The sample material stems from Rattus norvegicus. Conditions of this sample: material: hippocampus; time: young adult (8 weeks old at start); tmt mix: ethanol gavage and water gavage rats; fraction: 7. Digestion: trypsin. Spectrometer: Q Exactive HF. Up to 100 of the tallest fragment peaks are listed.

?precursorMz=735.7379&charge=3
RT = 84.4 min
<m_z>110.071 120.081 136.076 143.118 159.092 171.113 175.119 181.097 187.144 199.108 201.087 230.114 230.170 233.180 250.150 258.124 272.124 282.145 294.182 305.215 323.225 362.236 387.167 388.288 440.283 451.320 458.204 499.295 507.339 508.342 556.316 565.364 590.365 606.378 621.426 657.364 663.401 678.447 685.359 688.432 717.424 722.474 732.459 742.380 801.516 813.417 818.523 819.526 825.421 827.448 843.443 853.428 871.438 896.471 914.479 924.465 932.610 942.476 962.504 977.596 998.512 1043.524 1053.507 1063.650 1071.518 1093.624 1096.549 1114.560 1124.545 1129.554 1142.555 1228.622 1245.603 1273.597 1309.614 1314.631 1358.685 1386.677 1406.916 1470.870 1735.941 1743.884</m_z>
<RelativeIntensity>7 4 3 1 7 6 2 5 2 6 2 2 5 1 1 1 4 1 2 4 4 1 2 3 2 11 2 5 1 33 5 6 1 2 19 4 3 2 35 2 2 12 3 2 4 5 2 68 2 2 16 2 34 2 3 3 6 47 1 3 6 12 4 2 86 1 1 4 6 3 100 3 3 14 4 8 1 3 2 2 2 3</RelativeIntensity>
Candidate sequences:
  (tmtpro)-GHGEWAEAMLPTLGK(tmtpro), 99%
Modifications: a TMTpro tag on the N-terminus and a TMTpro tag on K15 | Molecular formula: C87[13C]14H159N21[15N]4O27S | Calculated monoisotopic mass: 2204.1909 Da | Precursor mass error: +0.4 ppm | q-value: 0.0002 | Protein match: E3 ubiquitin-protein ligase MIB1 (Mib1, D3ZUV2) | Organism: Rattus norvegicus
Labelled peaks: y_1 +K(tmtpro) 451.32 | y_2 +G 508.34 | y_3 +L 621.43 | y_4 +T 722.47 | y_5 +P 819.53 | y_6 +L 932.61 | y_7 +M 1063.65 | b_1 +(tmtpro)-G 362.24 | b_2 +H 499.30 | b_2^2 250.15 | b_3 +G 556.32 | b_4 +E 685.36 | b_5 +W 871.44 | b_6 +A 942.48 | b_7 +E 1071.52 | b_8 +A 1142.56 | b_9 +M 1273.60 | b_10 +L 1386.68 | y_5-18 801.52 | b_5-18 853.43 | b_6-18 924.47 | b_7-18 1053.51 | b_8-18 1124.55 | a_4 657.36 | a_5 843.44 | a_6 914.48 | a_7 1043.52 | a_8 1114.56 | a_9 1245.60 | a_10 1358.69 | LG-28 internal 143.12 | LG internal 171.11 | PT-18 internal 181.10 | PT internal 199.11 | AE internal 201.09 | WA internal 258.12 | AEA internal 272.12 | EWA internal 387.17 | WAEA internal 458.20 | Imm-H 110.07 | Imm-W 159.09 | intact tag 305.22